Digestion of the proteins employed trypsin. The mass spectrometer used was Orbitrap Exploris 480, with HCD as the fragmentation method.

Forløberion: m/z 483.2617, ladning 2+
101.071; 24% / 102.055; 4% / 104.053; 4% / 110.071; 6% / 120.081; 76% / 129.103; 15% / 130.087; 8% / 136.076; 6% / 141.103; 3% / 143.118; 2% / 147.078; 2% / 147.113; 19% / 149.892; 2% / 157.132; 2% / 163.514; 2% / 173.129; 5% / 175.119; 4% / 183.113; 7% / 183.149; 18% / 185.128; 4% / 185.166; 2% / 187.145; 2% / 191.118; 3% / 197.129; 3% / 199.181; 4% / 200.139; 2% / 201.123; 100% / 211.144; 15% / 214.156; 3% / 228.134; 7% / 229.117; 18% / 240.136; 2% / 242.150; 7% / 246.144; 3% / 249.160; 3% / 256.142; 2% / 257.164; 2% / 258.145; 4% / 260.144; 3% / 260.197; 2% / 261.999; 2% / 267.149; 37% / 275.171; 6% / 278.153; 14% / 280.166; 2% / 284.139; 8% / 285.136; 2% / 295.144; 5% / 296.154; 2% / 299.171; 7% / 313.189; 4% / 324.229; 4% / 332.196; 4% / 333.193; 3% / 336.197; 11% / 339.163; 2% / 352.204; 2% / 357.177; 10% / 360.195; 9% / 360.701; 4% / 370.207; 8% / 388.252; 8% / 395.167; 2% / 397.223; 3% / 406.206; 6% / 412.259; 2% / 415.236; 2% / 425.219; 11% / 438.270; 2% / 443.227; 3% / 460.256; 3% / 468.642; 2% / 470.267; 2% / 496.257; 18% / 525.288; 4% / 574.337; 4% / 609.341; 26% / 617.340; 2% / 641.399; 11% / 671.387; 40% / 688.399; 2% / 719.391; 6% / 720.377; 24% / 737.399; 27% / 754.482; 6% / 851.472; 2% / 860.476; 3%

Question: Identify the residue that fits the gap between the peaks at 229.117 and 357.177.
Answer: Gap: 128.060 | Match: glutamine (Q) | Residue mass: 128.059

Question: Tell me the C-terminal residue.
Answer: Lysine (K)

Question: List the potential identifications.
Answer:
* DLQIAFMK, probability 99%

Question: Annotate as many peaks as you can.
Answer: 147.113 y1 | 278.153 y2 | 425.219 y3 | 496.257 y4 | 609.341 y5 | 737.399 y6 | 229.117 b2 | 357.177 b3 | 129.103 y1-H2O | 130.087 y1-NH3 | 260.144 y2-H2O | 720.377 y6-NH3 | 339.163 b3-H2O | 201.123 a2 | 157.132 IA-CO internal | 185.128 IA internal | 214.156 LQ-CO internal | 242.150 LQ internal | 332.196 IAF internal | 460.256 QIAF internal | 101.071 Q immonium | 104.053 M immonium | 120.081 F immonium